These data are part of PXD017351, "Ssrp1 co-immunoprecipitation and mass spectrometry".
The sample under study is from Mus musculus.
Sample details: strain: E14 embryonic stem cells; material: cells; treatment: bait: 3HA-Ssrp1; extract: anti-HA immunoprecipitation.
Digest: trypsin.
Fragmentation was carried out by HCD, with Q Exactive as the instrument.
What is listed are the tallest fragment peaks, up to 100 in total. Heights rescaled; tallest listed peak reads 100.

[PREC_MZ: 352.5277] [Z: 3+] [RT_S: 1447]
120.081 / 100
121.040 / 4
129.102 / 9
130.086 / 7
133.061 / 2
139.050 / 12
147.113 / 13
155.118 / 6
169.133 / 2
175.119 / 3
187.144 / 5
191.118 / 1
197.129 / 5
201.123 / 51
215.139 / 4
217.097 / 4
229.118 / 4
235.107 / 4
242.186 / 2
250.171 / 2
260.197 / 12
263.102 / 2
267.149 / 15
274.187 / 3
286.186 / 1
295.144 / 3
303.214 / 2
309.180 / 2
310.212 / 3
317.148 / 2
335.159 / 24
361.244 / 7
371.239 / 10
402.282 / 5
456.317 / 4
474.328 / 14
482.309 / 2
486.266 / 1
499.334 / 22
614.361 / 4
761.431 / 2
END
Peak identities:
147.11 → y1 +K
303.21 → y2 +R
402.28 → y3 +V
499.33 → y4 +P
250.17 → y4^2+
614.36 → y5 +D
761.43 → y6 +F
295.14 → b2 +FF
129.10 → y1-H2O
130.09 → y1-NH3
286.19 → y2-NH3
482.31 → y4-NH3
267.15 → a2
169.13 → int. PV-CO
197.13 → int. PV
235.11 → int. FD-CO
263.10 → int. FD
120.08 → F immonium
Top candidate: FFFDPVRK, 0.99
Formula: C53H74N12O11 | Theoretical neutral mass: 1054.5600 Da | Error: +1.2 ppm | Intensity explained: 53% | Bond coverage: 6 of 7 | Taxon: Mus musculus | Neutral mass: 1054.561 Da